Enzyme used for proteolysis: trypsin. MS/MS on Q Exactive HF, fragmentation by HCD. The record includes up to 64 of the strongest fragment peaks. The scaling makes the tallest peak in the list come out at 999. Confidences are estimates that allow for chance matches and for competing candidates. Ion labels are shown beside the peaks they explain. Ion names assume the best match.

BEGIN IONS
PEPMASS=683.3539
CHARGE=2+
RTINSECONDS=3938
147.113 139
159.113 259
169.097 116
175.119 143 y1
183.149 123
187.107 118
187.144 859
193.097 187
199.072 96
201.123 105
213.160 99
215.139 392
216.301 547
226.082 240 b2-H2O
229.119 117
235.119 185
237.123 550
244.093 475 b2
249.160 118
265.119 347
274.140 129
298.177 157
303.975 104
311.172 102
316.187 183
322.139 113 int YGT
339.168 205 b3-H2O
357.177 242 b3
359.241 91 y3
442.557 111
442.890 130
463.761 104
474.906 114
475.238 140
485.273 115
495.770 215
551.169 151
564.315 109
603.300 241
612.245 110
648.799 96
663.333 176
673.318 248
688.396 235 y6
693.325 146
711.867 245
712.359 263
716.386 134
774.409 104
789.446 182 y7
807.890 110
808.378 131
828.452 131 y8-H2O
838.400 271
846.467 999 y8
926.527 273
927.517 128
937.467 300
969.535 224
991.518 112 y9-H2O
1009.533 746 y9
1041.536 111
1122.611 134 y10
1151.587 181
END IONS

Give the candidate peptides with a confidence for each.
ENLYGTSLEAIR - 99%

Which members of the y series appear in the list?
y1, y3, y6, y7, y8, y9 and y10.

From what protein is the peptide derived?
MAGUK p55 subfamily member 3 (MPP3, E1BGZ5), residues 459 to 470.

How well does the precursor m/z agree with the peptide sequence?
-0.3 ppm, based on a calculated m/z of 683.3541.